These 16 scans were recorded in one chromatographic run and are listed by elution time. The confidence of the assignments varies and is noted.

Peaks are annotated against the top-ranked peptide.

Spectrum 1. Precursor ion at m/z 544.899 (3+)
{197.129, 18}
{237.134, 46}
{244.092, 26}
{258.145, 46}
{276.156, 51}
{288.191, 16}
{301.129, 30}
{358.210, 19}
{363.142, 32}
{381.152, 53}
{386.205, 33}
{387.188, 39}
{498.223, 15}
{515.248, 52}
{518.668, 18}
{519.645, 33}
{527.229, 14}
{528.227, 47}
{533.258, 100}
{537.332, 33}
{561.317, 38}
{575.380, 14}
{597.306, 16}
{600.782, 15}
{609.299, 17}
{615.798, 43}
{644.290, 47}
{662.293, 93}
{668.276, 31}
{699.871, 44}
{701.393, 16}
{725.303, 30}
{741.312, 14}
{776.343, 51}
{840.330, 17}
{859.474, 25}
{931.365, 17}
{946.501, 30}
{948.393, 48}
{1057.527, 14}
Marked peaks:
244.092	b2
258.145	y2-H2O
276.156	y2
363.142	b3-H2O
381.152	b3
386.205	y3-H2O
387.188	y3-NH3
515.248	y4-H2O
533.258	y4
644.290	y5-H2O
668.276	b5-NH3
725.303	b6-NH3
776.343	y6
840.330	b7-NH3
931.365	y8-NH3
948.393	y8
Sequence: DQHFR(+0.98)GDNEEQEK, 90%
Molecular formula: C66H97N21O28 | Protein match: Nuclear cap-binding protein subunit 2 (NCBP2, P52298) | Residues: 22-34 | Stretches of unproven order: D1-Q2, F4-R5, G6-D7, N8-E9, E10-Q11, E12-K13

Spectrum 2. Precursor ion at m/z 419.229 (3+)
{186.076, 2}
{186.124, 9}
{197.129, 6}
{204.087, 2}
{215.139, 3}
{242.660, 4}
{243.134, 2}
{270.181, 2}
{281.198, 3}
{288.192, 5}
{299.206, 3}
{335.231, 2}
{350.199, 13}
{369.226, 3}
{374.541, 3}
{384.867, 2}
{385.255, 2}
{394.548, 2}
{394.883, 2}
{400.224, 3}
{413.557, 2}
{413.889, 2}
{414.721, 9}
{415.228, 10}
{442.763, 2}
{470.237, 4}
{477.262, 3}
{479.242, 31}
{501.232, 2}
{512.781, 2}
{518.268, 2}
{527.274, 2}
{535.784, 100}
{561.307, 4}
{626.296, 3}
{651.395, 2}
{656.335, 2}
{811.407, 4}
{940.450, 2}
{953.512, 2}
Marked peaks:
186.124	b2
215.139	internal LE-CO
243.134	internal LE
281.198	b3-H2O
299.206	b3
350.199	y5++
400.224	y9+++
413.557	p-NH3+++
413.889	p-NH3+++ M+1
414.721	y6++
415.228	y3
470.237	y7-H2O++
479.242	y7++
527.274	y8-NH3++
535.784	y8++
811.407	y6-NH3
940.450	y7-NH3
Sequence: GKLEEQRPE(+14.02)R, 85% / another sequence or form, 15%
Molecular formula: C52H90N18O18 | Protein match: Translationally-controlled tumor protein (TPT1, P13693) | Residues: 101-110 | Stretches of unproven order: Q6-R7, P8-R10

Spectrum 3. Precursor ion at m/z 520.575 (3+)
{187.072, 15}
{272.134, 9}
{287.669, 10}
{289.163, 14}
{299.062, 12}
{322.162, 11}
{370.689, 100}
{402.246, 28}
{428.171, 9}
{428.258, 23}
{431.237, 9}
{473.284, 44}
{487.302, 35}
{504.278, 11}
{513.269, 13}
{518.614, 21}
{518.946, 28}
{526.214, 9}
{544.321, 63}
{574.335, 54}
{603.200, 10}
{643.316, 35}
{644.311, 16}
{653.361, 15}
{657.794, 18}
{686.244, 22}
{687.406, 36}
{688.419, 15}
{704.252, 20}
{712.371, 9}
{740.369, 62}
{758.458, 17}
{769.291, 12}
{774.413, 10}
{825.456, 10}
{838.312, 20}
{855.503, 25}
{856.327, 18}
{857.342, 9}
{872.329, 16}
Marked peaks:
272.134	y2-NH3
289.163	y2
402.246	y3
428.171	b7-H2O++
473.284	y4
544.321	y5
769.291	b6-NH3
774.413	y7
856.327	b7-NH3
Sequence: QNYHQDSE(+14.02)AAINR, 40% / another sequence or form, 60%

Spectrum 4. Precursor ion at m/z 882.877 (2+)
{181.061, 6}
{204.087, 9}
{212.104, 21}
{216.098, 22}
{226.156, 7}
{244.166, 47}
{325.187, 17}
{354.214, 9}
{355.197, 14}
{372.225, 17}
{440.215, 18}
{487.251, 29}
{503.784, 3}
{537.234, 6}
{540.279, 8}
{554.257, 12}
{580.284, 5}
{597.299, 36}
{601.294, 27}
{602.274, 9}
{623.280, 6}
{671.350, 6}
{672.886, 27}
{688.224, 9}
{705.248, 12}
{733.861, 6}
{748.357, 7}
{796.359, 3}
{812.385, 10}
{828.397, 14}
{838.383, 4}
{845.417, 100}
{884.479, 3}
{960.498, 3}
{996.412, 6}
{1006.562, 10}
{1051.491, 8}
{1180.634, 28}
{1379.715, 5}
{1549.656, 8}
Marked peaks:
212.104	internal PN
216.098	b2
226.156	y2-H2O
244.166	y2
325.187	internal PNL
354.214	y3-H2O
355.197	y3-NH3
372.225	y3
440.215	internal PNLD
487.251	y4
540.279	b5
554.257	internal PNLDN
601.294	y5
705.248	internal PNLDNC(+47.98)
748.357	y6
828.397	y7-NH3
845.417	y7
996.412	y8
1549.656	y13
Sequence: SQPNLDNC(+47.98)PFNDQPK, 90%
Molecular formula: C72H109N21O29S | Protein match: Cystatin-D (CST5, P28325) | Residues: 98-112 | Stretches of unproven order: S1-Q2, P3-L5, D6-N7, P14-K15

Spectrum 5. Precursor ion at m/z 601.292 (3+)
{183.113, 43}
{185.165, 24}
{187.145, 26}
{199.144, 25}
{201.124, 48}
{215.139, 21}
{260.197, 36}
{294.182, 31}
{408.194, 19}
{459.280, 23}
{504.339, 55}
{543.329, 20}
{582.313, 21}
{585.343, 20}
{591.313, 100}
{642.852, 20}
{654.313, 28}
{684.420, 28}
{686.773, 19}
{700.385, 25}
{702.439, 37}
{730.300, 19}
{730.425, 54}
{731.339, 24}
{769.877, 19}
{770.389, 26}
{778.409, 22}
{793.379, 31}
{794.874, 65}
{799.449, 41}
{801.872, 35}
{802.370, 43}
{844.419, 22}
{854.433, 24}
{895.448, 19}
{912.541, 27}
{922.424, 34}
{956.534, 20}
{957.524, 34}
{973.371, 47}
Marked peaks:
199.144	b2
294.182	y2
802.370	y13++
895.448	y7
Sequence: VVSTN(+0.98)YNQHAM(+15.99)VFFK, 15% / VVSTNYN(+0.98)QHAM(+15.99)VFFK, 10% / VVSTNYNQ(+0.98)HAM(+15.99)VFFK, 5% / another sequence or form, 70%

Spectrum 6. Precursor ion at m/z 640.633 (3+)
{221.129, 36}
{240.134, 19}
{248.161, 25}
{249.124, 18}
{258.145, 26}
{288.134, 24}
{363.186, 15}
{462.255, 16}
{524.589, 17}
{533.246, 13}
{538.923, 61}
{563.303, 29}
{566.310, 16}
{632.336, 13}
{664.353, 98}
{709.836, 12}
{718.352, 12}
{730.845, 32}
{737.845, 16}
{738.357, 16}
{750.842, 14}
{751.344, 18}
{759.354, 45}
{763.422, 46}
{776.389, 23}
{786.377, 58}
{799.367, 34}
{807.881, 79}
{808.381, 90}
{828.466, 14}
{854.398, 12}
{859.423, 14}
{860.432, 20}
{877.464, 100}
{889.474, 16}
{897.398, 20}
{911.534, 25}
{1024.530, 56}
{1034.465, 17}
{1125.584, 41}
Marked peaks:
288.134	b3-H2O
538.923	y14+++
566.310	y4
730.845	y12++
750.842	y13-NH3++
751.344	y13-NH3++ M+1
759.354	y13++
799.367	y14-NH3++
807.881	y14++
808.381	y14++ M+1
897.398	y7
1034.465	y8
Sequence: ASFPGPSELHSEDSR(+0.98)FR, 35% / another sequence or form, 65%

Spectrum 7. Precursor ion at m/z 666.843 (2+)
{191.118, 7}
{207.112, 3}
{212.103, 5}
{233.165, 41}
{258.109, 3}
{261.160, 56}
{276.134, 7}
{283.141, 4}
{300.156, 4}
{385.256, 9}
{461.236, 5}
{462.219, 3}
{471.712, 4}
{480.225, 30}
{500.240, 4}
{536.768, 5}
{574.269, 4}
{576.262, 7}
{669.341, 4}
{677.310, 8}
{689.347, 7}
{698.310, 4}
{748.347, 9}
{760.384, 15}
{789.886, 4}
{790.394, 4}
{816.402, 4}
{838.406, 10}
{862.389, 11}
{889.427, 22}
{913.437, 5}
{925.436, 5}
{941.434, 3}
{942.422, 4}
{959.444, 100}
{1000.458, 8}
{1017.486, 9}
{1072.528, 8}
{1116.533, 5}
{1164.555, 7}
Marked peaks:
212.103	internal PN
233.165	a2
261.160	b2
283.141	internal PNA
462.219	y4
471.712	y9-NH3++
480.225	y9++
536.768	y10++
677.310	y6
748.347	y7
862.389	y8
941.434	y9-H2O
942.422	y9-NH3
959.444	y9
1072.528	y10
Sequence: FLIPNASQAES(+27.99)K, 80% / another sequence or form, 20%

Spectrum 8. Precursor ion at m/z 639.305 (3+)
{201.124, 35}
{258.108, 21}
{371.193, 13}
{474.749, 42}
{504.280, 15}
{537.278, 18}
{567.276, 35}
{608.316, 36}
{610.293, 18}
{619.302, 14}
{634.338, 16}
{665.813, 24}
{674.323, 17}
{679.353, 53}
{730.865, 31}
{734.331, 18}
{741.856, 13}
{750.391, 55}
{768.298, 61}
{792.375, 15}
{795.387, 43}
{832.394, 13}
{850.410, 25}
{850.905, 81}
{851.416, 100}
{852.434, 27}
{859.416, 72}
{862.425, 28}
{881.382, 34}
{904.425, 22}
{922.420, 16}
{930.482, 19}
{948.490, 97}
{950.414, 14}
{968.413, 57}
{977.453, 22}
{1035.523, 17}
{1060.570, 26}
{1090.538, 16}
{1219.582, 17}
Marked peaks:
474.749	y9++
537.278	y4
608.316	y5
679.353	y6
750.391	y7
768.298	b6
881.382	b7
930.482	y9-H2O
948.490	y9
968.413	b8
1035.523	y10
Sequence: M(+15.99)RN(+0.98)GYELSPTAAANFTR, 85% / another sequence or form, 15%
Molecular formula: C81H126N24O28S | Protein match: Proteasome subunit beta type-2 (PSMB2, P49721) | Residues: 69-85 | Stretches of unproven order: M1-E6, P9-T10, N14-R17

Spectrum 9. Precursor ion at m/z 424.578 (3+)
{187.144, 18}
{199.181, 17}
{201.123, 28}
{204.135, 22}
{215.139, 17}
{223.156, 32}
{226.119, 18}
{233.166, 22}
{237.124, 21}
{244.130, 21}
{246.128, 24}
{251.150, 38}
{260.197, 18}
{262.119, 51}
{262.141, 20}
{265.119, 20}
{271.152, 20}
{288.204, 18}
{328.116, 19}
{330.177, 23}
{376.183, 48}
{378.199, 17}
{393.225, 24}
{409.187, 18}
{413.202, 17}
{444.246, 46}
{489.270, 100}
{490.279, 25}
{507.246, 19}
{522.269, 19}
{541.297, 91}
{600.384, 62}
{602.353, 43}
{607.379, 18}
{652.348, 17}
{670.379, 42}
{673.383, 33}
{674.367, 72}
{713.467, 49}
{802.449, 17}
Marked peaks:
244.130	y2-H2O
262.141	y2
376.183	y3
489.270	y4
602.353	y5
670.379	b6
673.383	y6
Sequence: LKDLEALLNS(+27.99)K, 90%
Molecular formula: C56H98N14O19 | Protein match: Prelamin-A/C (LMNA, P02545) | Residues: 134-144 | Stretches of unproven order: L1-E5, S10-K11

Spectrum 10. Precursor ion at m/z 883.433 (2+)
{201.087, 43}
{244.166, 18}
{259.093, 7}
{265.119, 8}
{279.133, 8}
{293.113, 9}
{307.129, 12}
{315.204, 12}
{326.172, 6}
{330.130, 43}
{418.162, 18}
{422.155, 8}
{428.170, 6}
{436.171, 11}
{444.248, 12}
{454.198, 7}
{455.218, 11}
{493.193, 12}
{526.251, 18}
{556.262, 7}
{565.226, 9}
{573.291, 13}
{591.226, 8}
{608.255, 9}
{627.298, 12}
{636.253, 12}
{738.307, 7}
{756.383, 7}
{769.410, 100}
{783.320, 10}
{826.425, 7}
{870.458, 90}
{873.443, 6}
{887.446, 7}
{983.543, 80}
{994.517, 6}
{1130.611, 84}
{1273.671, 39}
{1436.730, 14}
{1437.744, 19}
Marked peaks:
201.087	b2
244.166	y2
259.093	internal EE
265.119	internal EY-CO
279.133	internal YE(+14.02)-CO
293.113	internal EY
307.129	internal YE(+14.02)
315.204	y3
326.172	internal PVE
330.130	b3
418.162	internal EYE(+14.02)-H2O
422.155	internal EEY
436.171	internal EYE(+14.02)
444.248	y4
454.198	internal YE(+14.02)F
455.218	internal PVEE
493.193	b4
526.251	internal PVEEA
556.262	y5-NH3
573.291	y5
608.255	a5
636.253	b5
769.410	y7
783.320	b6
870.458	y8
983.543	y9
1130.611	y10
1273.671	y11
1436.730	y12
1437.744	y12 M+1
Sequence: AEEYE(+14.02)FLTPVEEAPK, 90%
Molecular formula: C81H120N16O28 | Protein match: Rho GDP-dissociation inhibitor 1 (ARHGDIA, P52565) | Residues: 153-167 | Stretches of unproven order: A1-E2, P9-V10, P14-K15

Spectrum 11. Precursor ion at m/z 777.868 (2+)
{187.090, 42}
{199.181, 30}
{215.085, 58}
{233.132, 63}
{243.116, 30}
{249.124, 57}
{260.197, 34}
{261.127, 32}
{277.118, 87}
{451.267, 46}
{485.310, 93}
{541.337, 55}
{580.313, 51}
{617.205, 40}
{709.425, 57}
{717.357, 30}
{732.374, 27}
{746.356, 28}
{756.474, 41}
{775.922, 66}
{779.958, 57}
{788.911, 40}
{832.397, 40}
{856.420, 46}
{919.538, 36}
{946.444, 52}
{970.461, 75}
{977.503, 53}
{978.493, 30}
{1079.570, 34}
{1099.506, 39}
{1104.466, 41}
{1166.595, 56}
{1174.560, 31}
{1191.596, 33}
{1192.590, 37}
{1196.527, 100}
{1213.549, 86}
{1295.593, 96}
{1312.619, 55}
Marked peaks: none made
Sequence: unassigned

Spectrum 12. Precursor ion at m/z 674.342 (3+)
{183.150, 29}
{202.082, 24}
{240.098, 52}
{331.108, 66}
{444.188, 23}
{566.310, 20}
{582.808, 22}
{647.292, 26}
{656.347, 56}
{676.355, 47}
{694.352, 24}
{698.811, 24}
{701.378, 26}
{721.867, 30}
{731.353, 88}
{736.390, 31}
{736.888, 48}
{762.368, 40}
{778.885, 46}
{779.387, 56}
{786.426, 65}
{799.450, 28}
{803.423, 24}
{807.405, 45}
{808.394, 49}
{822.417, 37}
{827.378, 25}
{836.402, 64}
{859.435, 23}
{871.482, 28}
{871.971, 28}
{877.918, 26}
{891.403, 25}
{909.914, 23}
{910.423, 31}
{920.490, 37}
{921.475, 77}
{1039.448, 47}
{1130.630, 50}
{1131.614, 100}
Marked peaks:
807.405	y7
891.403	b10
920.490	y8
1130.630	y10
Sequence: AGGSASAM(+15.99)LQ(+0.98)PLLDNQVGFK, 15% / AGGSASAM(+15.99)LQPLLDNQVGFK picked at isotope +1, 10% / AGGSASAM(+15.99)LQPLLDN(+0.98)QVGFK, 10% / AGGSASAM(+15.99)LQPLLDNQ(+0.98)VGFK, 5% / another sequence or form, 60%

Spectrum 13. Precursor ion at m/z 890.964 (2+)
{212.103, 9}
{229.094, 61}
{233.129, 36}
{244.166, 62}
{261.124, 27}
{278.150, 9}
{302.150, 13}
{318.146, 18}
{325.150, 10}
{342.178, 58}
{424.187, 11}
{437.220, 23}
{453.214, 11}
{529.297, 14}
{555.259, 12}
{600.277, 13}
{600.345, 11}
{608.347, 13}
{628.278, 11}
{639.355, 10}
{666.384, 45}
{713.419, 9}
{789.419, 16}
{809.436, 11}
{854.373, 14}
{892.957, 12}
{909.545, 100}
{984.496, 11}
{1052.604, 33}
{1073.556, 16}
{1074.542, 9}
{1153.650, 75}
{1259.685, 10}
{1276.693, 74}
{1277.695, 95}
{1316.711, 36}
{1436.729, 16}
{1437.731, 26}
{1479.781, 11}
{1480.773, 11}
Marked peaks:
244.166	y2
302.150	b3
318.146	internal GPY
424.187	internal PYY
529.297	y5
600.345	y6
628.278	b5
713.419	y7
854.373	b7-H2O
909.545	y9
1052.604	y10
1153.650	y11
1316.711	y12
1479.781	y13
1480.773	y13 M+1
Sequence: FGPYYTE(+14.02)PVIAGLDPK, 90%
Molecular formula: C86H125N17O24 | Protein match: Proteasome subunit beta type-3 (PSMB3, P49720) | Residues: 100-115 | Stretches of unproven order: F1-P3, P8-V9, G12-D14, P15-K16

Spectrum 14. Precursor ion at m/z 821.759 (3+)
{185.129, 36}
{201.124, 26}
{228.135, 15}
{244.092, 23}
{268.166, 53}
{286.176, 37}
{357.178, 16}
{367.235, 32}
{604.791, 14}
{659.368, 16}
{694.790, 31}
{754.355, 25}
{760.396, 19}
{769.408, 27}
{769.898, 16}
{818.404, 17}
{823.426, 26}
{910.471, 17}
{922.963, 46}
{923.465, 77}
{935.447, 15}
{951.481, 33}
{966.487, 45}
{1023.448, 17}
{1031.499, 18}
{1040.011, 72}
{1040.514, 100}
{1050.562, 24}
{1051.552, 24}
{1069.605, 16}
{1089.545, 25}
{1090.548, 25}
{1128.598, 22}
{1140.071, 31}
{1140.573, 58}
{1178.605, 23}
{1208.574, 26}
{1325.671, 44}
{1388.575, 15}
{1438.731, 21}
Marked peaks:
185.129	b2
201.124	internal TV
228.135	internal QV
268.166	b3-H2O
286.176	b3
357.178	internal QVE
367.235	b4-H2O
659.368	y6
922.963	y16++
923.465	y16++ M+1
951.481	y8
966.487	y17++
1031.499	y18-NH3++
1040.011	y18++
1040.514	y18++ M+1
1089.545	y19++
1140.071	y20++
1140.573	y20++ M+1
1178.605	y10
1325.671	y11
Sequence: AITVFSPDGHLFQVEYAQE(+14.02)AVK, 80% / another sequence or form, 20%

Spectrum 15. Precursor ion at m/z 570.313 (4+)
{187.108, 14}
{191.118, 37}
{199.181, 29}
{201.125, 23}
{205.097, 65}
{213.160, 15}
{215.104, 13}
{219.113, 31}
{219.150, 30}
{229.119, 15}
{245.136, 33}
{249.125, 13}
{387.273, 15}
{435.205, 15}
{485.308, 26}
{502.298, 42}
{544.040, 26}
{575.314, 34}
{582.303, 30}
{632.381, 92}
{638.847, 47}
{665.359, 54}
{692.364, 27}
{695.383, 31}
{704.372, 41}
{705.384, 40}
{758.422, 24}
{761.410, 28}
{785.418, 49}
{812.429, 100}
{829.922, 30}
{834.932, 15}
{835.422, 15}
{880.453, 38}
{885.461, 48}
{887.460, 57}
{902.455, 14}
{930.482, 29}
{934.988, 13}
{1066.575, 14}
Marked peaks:
201.125	y2-NH3
582.303	y10++
638.847	y11++
695.383	y12++
758.422	b6
887.460	b7
Sequence: YLRIPDEIIDM(+15.99)VKEEVVAK picked at isotope +2, 60% / another sequence or form, 40%

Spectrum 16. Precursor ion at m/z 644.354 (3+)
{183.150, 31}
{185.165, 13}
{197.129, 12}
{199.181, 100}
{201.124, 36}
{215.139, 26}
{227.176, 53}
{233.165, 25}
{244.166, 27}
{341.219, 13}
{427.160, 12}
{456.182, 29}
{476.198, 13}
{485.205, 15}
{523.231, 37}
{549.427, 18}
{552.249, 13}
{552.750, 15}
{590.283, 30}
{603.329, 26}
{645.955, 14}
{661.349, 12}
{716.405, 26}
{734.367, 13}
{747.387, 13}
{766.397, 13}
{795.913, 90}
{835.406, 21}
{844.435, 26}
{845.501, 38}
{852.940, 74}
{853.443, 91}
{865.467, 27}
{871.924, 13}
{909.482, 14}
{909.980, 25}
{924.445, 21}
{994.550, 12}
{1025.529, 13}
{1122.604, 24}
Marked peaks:
199.181	a2
227.176	b2
341.219	b3
603.329	y5
747.387	y12++
795.913	y13++
852.940	y14++
853.443	y14++ M+1
865.467	y7
909.482	y15++
909.980	y15++ M+1
1122.604	y9
Sequence: ILNPEEIEKYVAE(+14.02)IEK, 20% / ILNPEEIEKYVAEIE(+14.02)K, 20% / another sequence or form, 60%

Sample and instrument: This one is from Homo sapiens. Sample details: health: colorectal cancer. Digestion: trypsin. Run on Q Exactive, fragmented with HCD.